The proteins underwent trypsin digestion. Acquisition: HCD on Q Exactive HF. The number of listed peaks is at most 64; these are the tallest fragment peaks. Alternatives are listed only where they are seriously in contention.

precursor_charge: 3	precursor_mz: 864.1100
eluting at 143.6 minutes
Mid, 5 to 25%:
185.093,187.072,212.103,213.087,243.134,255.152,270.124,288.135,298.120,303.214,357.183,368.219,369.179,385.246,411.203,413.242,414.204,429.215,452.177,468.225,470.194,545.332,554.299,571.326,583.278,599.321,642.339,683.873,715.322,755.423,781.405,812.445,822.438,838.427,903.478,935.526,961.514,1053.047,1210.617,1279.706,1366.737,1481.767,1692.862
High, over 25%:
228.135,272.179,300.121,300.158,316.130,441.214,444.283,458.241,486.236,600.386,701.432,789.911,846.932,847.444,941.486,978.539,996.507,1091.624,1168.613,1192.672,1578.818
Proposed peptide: GLEWIRE[Carbamidomethyl]INPDSSTINYTPSLK (confidence 0.75)
Precursor neutral mass: 2589.308 Da
Fragment matches:
300.121 PDS internal
300.158 b3
411.203 LEW-H2O internal
429.215 LEW internal
444.283 y4
458.241 a4
468.225 b4-H2O
486.236 b4
545.332 y5
571.326 a5
599.321 b5
642.339 WIRE[Carbamidomethyl] internal
755.423 b6
822.438 y7
935.526 y8
941.486 b7
996.507 y17 2+
1053.047 y18 2+
1168.613 b9